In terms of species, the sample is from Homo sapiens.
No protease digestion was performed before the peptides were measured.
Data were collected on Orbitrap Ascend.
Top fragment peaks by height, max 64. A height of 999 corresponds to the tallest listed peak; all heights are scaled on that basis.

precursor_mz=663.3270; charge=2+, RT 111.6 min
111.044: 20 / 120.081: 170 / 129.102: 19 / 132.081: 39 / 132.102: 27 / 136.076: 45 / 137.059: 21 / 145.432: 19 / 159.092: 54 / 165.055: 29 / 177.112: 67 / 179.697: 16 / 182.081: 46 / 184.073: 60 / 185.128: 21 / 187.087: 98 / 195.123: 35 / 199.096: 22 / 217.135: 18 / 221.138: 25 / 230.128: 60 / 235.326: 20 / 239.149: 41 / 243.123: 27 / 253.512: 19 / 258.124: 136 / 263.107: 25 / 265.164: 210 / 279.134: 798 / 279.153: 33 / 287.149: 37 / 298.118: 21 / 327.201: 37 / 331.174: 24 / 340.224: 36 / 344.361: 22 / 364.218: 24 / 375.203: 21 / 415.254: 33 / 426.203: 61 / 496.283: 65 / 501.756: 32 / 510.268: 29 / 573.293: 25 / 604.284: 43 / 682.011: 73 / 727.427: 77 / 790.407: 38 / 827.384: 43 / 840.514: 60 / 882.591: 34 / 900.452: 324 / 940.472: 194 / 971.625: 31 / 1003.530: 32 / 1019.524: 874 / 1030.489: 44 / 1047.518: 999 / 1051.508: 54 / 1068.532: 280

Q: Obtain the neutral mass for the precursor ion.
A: Mass (neutral) 1324.639 Da, computed as (m/z − 1.00728) × 2.

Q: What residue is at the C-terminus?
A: It is tyrosine (Y).

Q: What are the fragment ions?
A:
- 120.081: immonium F
- 136.076: immonium Y
- 159.092: immonium W
- 182.081: y1
- 230.128: a2
- 258.124: b2
- 279.134: y2
- 426.203: y3
- 827.384: y6
- 900.452: b7
- 940.472: y7
- 1019.524: a8
- 1030.489: b8-NH3
- 1047.518: b8
- 1051.508: y8-NH3
- 1068.532: y8

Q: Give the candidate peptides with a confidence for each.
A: AWQLRMNFPY [firm]

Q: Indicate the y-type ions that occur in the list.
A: y1, y2, y3, y6, y7 and y8.

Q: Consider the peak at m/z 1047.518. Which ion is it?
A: Ion b8 is the peak at m/z 1047.518: the first 8 residues (AWQLRMNF), charge 1+.

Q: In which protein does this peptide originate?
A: Small integral membrane protein 10-like protein 1 (SMIM10L1, P0DMW3), residues 42 to 51.